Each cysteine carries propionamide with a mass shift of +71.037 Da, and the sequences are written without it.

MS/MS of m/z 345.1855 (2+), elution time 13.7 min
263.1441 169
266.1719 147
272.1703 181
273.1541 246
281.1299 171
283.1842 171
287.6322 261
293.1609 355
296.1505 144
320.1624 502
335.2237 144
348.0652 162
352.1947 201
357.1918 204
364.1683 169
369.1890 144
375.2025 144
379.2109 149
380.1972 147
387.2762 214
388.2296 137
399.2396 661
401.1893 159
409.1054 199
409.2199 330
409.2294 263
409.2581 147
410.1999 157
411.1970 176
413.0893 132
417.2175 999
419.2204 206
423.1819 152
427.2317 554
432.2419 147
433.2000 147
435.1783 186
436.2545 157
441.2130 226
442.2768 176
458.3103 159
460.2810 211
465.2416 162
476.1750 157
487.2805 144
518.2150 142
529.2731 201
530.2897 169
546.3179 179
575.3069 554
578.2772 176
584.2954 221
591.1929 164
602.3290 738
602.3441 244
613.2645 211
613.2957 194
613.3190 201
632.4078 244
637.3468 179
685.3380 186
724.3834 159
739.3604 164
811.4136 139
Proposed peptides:
1. SGKPGPF - fair
Neutral mass: 688.356 Da
Labelled peaks: 263.1441 [y2], 273.1541 [b3], 293.1609 [y6-NH3(2+)], 320.1624 [y3], 352.1947 [b4-H2O], 399.2396 [a5], 409.2199 [b5-H2O], 410.1999 [b5-NH3], 417.2175 [y4], 427.2317 [b5], 602.3290 [y6]

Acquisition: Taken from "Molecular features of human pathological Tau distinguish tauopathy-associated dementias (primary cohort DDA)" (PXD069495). Taxonomy: Homo sapiens. Experimental condition: material: cerebral cortex; clinical group: Alzheimer disease; extract: sarkosyl-insoluble fraction. The digesting enzyme was trypsin. The instrument used was timsTOF Pro.